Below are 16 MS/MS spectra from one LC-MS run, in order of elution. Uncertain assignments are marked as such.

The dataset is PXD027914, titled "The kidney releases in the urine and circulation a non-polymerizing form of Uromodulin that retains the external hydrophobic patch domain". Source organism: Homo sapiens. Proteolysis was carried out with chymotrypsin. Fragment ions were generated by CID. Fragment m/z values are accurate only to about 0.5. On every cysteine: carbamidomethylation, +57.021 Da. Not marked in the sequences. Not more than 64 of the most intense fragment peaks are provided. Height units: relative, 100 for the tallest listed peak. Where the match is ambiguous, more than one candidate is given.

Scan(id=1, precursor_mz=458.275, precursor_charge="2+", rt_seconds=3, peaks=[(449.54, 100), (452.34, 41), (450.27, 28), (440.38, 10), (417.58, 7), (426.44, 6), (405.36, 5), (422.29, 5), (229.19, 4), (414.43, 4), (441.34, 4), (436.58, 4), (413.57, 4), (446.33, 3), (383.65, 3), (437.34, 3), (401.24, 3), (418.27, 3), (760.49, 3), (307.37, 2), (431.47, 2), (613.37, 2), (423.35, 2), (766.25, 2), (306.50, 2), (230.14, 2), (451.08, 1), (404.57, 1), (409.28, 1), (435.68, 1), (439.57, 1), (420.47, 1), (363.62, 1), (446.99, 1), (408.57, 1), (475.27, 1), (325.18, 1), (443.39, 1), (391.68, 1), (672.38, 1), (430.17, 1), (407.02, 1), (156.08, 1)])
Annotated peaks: -
Best hit: no peptide assigned

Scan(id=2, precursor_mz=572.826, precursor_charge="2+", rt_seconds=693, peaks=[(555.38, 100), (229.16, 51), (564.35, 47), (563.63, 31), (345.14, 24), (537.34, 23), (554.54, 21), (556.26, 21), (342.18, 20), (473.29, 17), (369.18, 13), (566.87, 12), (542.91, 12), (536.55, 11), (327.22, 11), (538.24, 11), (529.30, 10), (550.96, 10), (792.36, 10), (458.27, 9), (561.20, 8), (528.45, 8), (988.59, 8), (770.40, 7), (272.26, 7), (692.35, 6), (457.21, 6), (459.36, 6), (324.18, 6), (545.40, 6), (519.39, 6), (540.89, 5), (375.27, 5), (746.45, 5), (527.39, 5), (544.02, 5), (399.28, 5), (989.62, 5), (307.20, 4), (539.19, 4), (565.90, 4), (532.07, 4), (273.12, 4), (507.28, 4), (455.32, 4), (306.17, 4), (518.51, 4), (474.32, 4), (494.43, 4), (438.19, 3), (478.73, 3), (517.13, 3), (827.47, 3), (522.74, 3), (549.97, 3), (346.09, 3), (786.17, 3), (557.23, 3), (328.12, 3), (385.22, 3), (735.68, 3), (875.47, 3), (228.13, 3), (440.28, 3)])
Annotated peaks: 375.27 = y3, 399.28 = b3, 527.39 = b4, 563.63 = prec-H2O^2+, 746.45 = y6, 770.40 = b6, 875.47 = y7, 988.59 = y8, 989.62 = y8 13C
Best hit: RIEKNELSR
Chance of being right: 55%

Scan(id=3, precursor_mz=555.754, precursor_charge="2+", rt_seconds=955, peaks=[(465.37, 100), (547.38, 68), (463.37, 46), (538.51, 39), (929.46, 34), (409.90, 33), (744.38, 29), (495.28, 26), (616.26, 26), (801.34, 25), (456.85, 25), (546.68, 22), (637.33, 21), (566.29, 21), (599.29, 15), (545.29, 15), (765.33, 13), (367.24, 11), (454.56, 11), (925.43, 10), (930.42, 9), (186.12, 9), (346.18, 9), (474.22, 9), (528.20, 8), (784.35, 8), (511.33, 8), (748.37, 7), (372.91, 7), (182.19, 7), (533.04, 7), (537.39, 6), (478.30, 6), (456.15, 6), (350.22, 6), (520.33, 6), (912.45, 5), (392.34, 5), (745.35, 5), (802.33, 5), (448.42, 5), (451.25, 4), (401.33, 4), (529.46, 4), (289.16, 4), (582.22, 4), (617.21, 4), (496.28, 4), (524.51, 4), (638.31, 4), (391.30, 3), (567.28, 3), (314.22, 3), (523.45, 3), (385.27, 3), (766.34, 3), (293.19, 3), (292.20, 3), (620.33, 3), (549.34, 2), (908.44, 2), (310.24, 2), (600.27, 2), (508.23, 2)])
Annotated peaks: 182.19 = y1, 186.12 = b2, 292.20 = y2-H2O, 293.19 = y2-NH3, 310.24 = y2, 346.18 = b3, 350.22 = y3-NH3, 367.24 = y3, 456.15 = b4-H2O, 463.37 = y8^2+, 465.37 = b9^2+, 474.22 = b4, 478.30 = y4-NH3, 495.28 = y4, 496.28 = y4 13C, 520.33 = y9^2+, 528.20 = b5-NH3, 545.29 = b5, 546.68 = prec-H2O^2+, 549.34 = y5-NH3, 566.29 = y5, 567.28 = y5 13C, 599.29 = b6-NH3, 600.27 = b6-NH3 13C, 616.26 = b6, 617.21 = b6 13C, 620.33 = y6-NH3, 637.33 = y6, 638.31 = y6 13C, 744.38 = b7, 745.35 = b7 13C, 748.37 = y7-NH3, 765.33 = y7, 766.34 = y7 13C, 784.35 = b8-NH3, 801.34 = b8, 802.33 = b8 13C, 908.44 = y8-NH3, 912.45 = b9-NH3, 925.43 = y8, 929.46 = b9, 930.42 = b9 13C
Best hit: ANCQAAKGQY
Chance of being right: 99%
Calculated monoisotopic mass: 1109.4924 Da; Source protein: Fructose-bisphosphate aldolase B (ALDOB, P05062); Taxon: Homo sapiens; Order not fixed by the main ion series: none

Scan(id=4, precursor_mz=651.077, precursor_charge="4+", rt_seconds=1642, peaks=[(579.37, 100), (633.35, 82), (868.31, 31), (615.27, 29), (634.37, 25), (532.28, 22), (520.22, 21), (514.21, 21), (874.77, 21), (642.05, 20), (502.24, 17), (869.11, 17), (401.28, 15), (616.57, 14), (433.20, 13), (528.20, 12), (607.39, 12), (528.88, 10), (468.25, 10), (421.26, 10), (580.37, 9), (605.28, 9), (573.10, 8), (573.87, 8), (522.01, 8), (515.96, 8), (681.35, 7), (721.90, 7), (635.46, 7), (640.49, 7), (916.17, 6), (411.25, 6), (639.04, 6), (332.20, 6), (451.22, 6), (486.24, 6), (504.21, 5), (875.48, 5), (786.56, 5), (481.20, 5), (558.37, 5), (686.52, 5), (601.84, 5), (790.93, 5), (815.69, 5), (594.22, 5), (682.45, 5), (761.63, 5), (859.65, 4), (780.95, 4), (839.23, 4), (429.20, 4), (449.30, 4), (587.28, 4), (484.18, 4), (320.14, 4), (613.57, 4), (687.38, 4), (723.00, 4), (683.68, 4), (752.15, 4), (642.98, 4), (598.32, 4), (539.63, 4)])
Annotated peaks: 528.20 = b5, 579.37 = b12^2+, 615.27 = b6 or b13^2+, 681.35 = y7, 721.90 = y14^2+
Best hit: TKAVKSAEAAAEATKNM(+15.99)EAGAGRASY with an M+2 precursor
Chance of being right: 99%
Calculated monoisotopic mass: 2598.2708 Da; Source protein: Triokinase/FMN cyclase (TKFC, Q3LXA3); Taxon: Homo sapiens; Order not fixed by the main ion series: T1-K5, S6-E12, A13-A19, G20-Y26

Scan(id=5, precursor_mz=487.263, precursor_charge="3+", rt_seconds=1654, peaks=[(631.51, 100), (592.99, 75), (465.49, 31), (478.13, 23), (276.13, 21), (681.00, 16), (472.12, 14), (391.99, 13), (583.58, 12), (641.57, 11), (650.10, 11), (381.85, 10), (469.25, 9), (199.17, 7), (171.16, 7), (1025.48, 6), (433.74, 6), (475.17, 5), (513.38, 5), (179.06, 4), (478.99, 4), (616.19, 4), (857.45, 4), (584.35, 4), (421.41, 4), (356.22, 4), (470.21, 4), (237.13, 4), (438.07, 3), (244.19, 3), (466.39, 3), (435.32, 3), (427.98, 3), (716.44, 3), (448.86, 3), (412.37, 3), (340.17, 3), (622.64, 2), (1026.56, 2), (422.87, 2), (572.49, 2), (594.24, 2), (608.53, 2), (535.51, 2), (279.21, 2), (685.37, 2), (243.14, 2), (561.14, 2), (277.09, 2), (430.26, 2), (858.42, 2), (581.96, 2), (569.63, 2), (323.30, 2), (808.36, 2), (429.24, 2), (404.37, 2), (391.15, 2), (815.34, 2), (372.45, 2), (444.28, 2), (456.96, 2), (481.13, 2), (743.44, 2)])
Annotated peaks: 171.16 = a2, 179.06 = y1, 199.17 = b2, 276.13 = y2, 391.15 = y3, 422.87 = b8^2+, 435.32 = b4, 513.38 = y10^2+, 535.51 = b11^2+, 592.99 = b12^2+, 616.19 = y6, 631.51 = y12^2+, 641.57 = b13^2+, 681.00 = y13^2+, 716.44 = b7, 815.34 = y8, 1025.48 = y10, 1026.56 = y10 13C
Best hit: VVVHPLAKPGADPC
Chance of being right: 99%
Calculated monoisotopic mass: 1458.7653 Da; Source protein: Pro-epidermal growth factor (EGF, P01133); Taxon: Homo sapiens; Order not fixed by the main ion series: V3-H4, P5-L6, P9-A11

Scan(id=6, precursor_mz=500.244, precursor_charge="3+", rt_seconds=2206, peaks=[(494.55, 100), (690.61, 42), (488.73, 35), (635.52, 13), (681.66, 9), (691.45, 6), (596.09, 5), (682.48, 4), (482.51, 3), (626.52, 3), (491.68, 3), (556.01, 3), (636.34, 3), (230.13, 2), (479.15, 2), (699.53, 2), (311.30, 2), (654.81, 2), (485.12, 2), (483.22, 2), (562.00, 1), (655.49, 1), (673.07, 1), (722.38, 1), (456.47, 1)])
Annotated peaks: 230.13 = b2, 488.73 = y9-H2O^2+, 494.55 = prec-H2O^3+, 556.01 = b9^2+, 626.52 = y11-H2O^2+, 635.52 = y11^2+, 681.66 = b12-H2O^2+, 690.61 = b12^2+
Best hit: DNFKPEELHPTAT
Chance of being right: 90%
Calculated monoisotopic mass: 1497.7100 Da; Source protein: Nicotinate-nucleotide pyrophosphorylase [carboxylating] (QPRT, Q15274); Taxon: Homo sapiens; Order not fixed by the main ion series: D1-N2, F3-H9, P10-A12

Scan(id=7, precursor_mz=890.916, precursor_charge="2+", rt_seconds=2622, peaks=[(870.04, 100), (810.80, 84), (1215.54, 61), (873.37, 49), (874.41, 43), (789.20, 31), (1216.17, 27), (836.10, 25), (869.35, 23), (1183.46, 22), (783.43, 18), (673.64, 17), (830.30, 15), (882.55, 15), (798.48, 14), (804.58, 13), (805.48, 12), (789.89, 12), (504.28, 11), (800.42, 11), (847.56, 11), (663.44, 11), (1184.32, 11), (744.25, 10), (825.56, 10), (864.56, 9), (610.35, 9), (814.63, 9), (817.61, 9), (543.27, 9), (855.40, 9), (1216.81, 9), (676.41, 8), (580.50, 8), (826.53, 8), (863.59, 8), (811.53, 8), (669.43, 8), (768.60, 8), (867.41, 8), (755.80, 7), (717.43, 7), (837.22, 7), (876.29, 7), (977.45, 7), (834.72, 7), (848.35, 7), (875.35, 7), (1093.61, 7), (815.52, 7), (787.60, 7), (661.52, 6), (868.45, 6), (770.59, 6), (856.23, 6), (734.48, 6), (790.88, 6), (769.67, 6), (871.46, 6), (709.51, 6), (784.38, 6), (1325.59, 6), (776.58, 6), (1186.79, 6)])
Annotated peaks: 676.41 = y6, 804.58 = b7, 825.56 = b15^2+, 977.45 = y9
Best hit: TDCVAKEATEAAKCNL
Chance of being right: 35%

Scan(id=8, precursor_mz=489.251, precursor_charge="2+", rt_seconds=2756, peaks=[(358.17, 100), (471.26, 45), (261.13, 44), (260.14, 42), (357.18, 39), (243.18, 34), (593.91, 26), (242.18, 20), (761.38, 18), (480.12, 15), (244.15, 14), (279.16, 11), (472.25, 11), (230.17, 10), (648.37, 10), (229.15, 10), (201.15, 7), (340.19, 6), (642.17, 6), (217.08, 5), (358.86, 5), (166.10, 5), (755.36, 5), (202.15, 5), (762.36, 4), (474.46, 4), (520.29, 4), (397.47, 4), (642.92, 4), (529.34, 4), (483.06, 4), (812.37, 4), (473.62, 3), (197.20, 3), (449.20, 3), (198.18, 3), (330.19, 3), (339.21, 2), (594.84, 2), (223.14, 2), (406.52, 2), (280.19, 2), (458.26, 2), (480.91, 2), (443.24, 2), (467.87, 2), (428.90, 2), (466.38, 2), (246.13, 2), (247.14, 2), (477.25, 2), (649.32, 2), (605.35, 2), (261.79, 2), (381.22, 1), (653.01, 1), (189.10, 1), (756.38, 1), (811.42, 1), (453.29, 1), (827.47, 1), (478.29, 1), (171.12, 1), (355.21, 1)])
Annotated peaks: 166.10 = y1, 217.08 = b2, 223.14 = y2, 330.19 = b3, 449.20 = y4, 458.26 = b4, 480.12 = prec-H2O^2+, 520.29 = y5, 529.34 = b5, 648.37 = y6, 649.32 = y6 13C, 755.36 = b7, 756.38 = b7 13C, 761.38 = y7, 762.36 = y7 13C, 812.37 = b8
Best hit: TDIKAPEGF
Chance of being right: 90%
Calculated monoisotopic mass: 976.4866 Da; Source protein: Complement C1r subcomponent-like protein (C1RL, Q9NZP8); Taxon: Homo sapiens; Order not fixed by the main ion series: T1-D2, P6-E7

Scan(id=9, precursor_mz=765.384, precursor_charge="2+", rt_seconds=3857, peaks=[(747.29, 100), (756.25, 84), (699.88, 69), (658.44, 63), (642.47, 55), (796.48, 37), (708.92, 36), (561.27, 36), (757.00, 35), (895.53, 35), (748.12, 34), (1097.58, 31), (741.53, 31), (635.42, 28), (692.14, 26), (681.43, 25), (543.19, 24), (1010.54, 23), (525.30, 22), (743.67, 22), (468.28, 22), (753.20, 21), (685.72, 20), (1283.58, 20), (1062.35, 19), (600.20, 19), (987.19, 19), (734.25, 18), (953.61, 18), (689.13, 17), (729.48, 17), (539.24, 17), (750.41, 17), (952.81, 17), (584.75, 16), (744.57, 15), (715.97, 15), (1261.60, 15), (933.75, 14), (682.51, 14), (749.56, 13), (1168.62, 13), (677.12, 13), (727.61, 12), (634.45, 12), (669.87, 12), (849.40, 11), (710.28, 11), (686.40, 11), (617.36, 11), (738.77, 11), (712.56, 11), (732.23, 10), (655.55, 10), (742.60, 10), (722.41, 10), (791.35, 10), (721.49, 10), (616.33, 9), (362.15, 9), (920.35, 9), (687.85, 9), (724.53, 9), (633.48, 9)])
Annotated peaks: 362.15 = b3, 468.28 = y4, 617.36 = b6-H2O, 635.42 = b6, 642.47 = y12^2+, 681.43 = y6, 682.51 = y6 13C, 699.88 = b13^2+, 734.25 = b7, 756.25 = prec-H2O^2+, 796.48 = y7, 849.40 = b8, 895.53 = y8, 1010.54 = y9, 1062.35 = b10, 1097.58 = y10, 1168.62 = y11, 1261.60 = b12, 1283.58 = y12
Best hit: FVN(+0.98)ASDVDNVKAHL
Chance of being right: 99%
Calculated monoisotopic mass: 1528.7522 Da; Source protein: Carboxypeptidase B2 (CPB2, Q96IY4); Taxon: Homo sapiens; Order not fixed by the main ion series: F1-V2, N9-V10, K11-A12

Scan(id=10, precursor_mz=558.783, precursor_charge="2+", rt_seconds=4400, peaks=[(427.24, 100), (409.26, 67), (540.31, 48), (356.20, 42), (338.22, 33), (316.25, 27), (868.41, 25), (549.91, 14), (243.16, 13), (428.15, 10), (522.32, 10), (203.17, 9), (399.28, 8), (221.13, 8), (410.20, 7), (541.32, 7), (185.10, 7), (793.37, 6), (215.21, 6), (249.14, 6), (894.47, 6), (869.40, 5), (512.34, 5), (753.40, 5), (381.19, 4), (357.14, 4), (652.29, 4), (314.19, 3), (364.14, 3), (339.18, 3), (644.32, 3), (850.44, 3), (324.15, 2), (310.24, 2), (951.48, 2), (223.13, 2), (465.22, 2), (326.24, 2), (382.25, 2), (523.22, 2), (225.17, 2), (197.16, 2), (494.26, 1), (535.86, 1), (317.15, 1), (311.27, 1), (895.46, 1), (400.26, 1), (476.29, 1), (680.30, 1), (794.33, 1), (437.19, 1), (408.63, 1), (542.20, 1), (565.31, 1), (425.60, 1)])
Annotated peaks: 221.13 = a2, 223.13 = y2, 249.14 = b2, 324.15 = y3, 364.14 = b3, 549.91 = prec-H2O^2+, 680.30 = b6, 753.40 = y7, 793.37 = b7, 794.33 = b7 13C, 850.44 = y8-H2O, 868.41 = y8, 869.40 = y8 13C, 894.47 = b8, 895.46 = b8 13C, 951.48 = b9
Best hit: TFN(+0.98)TSKITGF
Chance of being right: 90%
Calculated monoisotopic mass: 1115.5499 Da; Source protein: Lipopolysaccharide-binding protein (LBP, P18428); Taxon: Homo sapiens; Order not fixed by the main ion series: T1-F2, T4-K6

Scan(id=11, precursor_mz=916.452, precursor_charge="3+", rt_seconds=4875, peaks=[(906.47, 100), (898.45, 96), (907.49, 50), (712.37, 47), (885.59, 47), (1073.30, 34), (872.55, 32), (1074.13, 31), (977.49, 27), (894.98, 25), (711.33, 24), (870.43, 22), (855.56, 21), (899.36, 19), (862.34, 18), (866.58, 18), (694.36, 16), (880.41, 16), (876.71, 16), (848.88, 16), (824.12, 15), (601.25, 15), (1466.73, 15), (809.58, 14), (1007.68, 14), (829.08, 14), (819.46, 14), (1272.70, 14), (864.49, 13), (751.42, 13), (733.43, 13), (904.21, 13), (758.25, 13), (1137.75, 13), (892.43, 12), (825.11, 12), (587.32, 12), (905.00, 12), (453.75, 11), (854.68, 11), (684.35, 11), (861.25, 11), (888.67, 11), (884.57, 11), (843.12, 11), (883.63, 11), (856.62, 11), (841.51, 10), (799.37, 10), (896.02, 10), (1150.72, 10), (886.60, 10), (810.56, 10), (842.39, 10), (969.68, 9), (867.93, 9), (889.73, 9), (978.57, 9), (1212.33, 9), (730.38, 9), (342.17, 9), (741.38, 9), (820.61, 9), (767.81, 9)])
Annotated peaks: 453.75 = y9^2+, 587.32 = b10^2+, 694.36 = y7-H2O, 712.37 = y7, 809.58 = y8, 810.56 = y8 13C, 829.08 = b14^2+, 885.59 = b15^2+, 898.45 = b8-NH3, 899.36 = b8-NH3 13C, 906.47 = y9, 907.49 = y9 13C, 969.68 = b17^2+, 977.49 = y10, 978.57 = y10 13C, 1212.33 = b22^2+, 1272.70 = b11
Best hit: TRAIDQETEEVQQQLAPPPPGHSAF with an M+1 precursor
Chance of being right: 85%
Calculated monoisotopic mass: 2745.3358 Da; Source protein: Apolipoprotein A-V (APOA5, Q6Q788); Taxon: Homo sapiens; Order not fixed by the main ion series: T1-E10, P19-H22, S23-F25

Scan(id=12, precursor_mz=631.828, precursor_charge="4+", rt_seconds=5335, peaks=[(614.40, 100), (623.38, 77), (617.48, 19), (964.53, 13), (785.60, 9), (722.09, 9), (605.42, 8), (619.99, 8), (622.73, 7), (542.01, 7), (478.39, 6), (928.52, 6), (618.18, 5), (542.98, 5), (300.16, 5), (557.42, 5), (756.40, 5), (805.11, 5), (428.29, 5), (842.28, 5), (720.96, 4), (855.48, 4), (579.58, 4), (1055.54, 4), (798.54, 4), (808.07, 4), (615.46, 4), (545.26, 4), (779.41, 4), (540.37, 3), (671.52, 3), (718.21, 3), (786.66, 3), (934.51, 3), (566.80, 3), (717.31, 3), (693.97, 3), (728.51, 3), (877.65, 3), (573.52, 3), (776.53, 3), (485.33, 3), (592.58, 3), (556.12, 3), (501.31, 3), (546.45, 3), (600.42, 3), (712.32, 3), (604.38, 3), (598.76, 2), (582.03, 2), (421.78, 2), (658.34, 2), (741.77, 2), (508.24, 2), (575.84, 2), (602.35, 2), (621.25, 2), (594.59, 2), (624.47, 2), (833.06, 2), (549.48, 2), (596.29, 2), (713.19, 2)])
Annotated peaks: 428.29 = y4, 501.31 = b5, 557.42 = y5, 600.42 = b6, 658.34 = y6, 722.09 = b14^2+, 785.60 = y15^2+
Best hit: RADGTVNQIEGEATPVN(+0.98)LTEPAKL
Chance of being right: 90%
Calculated monoisotopic mass: 2523.2817 Da; Source protein: Apolipoprotein D (APOD, P05090); Taxon: Homo sapiens; Order not fixed by the main ion series: R1-T5, N7-I9, E10-T14, P15-L18, P21-L24

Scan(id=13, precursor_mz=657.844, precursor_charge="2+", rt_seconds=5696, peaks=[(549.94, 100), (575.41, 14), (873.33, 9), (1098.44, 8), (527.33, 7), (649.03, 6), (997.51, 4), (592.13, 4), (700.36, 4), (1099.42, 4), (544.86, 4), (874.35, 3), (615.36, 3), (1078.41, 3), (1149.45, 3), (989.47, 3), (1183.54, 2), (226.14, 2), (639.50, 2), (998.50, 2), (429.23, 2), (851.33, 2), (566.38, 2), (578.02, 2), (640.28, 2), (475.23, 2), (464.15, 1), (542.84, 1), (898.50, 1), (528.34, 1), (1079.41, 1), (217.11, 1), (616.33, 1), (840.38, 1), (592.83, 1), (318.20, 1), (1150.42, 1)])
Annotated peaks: 318.20 = y3, 615.36 = y6, 616.33 = y6 13C, 649.03 = prec-H2O^2+, 700.36 = b7, 898.50 = b9, 989.47 = y10, 997.51 = b10, 998.50 = b10 13C
Best hit: ILVSDGDPTVGEL
Chance of being right: 90%
Calculated monoisotopic mass: 1313.6715 Da; Source protein: Inter-alpha-trypsin inhibitor heavy chain H2 (ITIH2, P19823); Taxon: Homo sapiens; Order not fixed by the main ion series: I1-V3, S4-D7, P8-T9, G11-L13

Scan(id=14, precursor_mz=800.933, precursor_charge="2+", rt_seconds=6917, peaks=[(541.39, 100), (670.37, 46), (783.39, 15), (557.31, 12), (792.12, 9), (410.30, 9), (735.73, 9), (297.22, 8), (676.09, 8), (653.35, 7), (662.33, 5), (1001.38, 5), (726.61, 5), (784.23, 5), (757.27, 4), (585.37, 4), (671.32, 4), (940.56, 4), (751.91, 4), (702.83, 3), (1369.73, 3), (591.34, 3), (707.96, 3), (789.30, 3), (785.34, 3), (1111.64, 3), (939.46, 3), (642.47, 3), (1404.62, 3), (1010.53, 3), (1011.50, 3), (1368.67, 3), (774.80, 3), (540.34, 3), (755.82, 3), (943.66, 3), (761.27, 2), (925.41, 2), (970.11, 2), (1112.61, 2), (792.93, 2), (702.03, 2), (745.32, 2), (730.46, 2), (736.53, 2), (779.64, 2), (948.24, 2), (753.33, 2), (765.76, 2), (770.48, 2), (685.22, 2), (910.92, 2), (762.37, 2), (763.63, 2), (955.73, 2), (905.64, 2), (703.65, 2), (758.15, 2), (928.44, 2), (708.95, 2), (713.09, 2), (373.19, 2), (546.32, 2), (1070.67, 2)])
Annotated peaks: 591.34 = y6, 662.33 = y7, 792.12 = prec-H2O^2+, 939.46 = b9, 1010.53 = b10, 1111.64 = b11, 1112.61 = b11 13C, 1368.67 = b14
Best hit: IFPPAADQVATGTVTI
Chance of being right: 85%
Calculated monoisotopic mass: 1599.8508 Da; Order not fixed by the main ion series: I1-V9, G12-V14, T15-I16

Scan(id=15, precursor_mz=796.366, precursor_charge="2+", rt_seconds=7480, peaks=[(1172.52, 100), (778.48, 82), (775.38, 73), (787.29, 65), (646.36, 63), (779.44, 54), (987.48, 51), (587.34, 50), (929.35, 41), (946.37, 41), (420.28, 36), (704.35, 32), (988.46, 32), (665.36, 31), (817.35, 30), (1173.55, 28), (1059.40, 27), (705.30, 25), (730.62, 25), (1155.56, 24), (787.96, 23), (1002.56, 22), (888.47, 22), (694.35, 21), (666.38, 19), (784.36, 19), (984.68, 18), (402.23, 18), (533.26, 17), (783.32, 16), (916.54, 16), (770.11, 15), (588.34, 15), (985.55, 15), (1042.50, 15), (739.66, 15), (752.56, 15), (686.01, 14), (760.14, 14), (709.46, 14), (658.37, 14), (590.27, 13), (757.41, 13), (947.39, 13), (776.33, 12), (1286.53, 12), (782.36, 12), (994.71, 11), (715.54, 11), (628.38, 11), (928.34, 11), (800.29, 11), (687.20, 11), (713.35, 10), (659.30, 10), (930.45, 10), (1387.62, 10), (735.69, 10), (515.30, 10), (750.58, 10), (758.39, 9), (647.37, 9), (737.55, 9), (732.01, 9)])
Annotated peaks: 420.28 = y3, 515.30 = y4-H2O, 533.26 = y4, 590.27 = b6, 628.38 = y5-H2O, 646.36 = y5, 647.37 = y5 13C, 704.35 = b7, 757.41 = y6-H2O, 775.38 = y6, 776.33 = y6 13C, 787.29 = prec-H2O^2+, 800.29 = b8-NH3, 817.35 = b8, 888.47 = y7, 928.34 = b9-H2O, 929.35 = b9-NH3, 930.45 = b9-NH3 13C, 946.37 = b9, 947.39 = b9 13C, 1002.56 = y8, 1042.50 = b10-NH3, 1059.40 = b10, 1155.56 = b11-NH3, 1172.52 = b11, 1173.55 = b11 13C, 1286.53 = b12, 1387.62 = b13
Best hit: SNN(+0.98)SDANLELINTW
Chance of being right: 45%
Lower-ranked matches: SN(+0.98)NSDANLELINTW 45%
Source protein: Plasma protease C1 inhibitor (SERPING1, P05155); Taxon: Homo sapiens

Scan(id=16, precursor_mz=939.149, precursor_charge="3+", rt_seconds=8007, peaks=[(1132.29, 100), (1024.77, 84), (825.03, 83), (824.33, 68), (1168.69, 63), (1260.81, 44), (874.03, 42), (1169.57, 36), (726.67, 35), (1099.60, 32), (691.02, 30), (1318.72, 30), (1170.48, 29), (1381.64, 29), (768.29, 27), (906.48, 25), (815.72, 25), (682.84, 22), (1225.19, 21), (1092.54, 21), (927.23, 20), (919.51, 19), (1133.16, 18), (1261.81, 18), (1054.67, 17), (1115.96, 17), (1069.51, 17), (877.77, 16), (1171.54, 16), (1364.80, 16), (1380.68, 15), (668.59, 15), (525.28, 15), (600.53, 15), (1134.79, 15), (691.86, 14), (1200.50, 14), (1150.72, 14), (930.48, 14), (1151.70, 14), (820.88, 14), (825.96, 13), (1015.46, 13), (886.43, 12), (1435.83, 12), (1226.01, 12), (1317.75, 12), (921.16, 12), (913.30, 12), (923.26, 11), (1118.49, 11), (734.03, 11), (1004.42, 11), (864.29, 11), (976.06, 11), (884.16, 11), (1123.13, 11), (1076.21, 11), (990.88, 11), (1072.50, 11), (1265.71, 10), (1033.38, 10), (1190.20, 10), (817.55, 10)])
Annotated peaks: 682.84 = b14^2+, 691.02 = y12^2+, 726.67 = y13^2+, 768.29 = b8, 824.33 = y15^2+, 874.03 = y16^2+, 976.06 = y18^2+, 1024.77 = y19^2+, 1069.51 = b11, 1132.29 = b22^2+, 1168.69 = b12, 1169.57 = b12 13C, 1225.19 = b24^2+, 1260.81 = b25^2+, 1265.71 = b13 or y24^2+, 1317.75 = b26^2+, 1364.80 = b14, 1380.68 = y12, 1435.83 = b15
Best hit: LTAPGSQLPGFVPVAPICTDKIN(+0.98)AANY
Chance of being right: 70%